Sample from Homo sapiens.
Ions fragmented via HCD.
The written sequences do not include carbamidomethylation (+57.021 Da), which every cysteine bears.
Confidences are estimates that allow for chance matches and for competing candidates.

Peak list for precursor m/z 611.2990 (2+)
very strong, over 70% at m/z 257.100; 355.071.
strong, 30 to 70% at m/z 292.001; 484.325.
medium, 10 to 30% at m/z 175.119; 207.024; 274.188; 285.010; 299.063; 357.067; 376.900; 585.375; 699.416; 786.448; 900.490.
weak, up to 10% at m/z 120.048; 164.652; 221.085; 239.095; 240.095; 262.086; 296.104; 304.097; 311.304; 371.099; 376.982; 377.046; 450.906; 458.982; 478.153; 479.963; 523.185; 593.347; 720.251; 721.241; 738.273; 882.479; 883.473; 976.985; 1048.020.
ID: SSM(ox)NSNTPLVR (0.99)
Formula: C48H84N16O19S | Theoretical neutral mass: 1220.5819 Da | Intensity explained: 37% | Cleavages seen: 7 of 10
Explained peaks:
ion	m/z
y1	175.119
y2	274.188
b3-H2O	304.097
y4	484.325
b5	523.185
y5	585.375
y6	699.416
b7-NH3	721.241
b7	738.273
y7	786.448
y8-H2O	882.479
y8-NH3	883.473
y8	900.490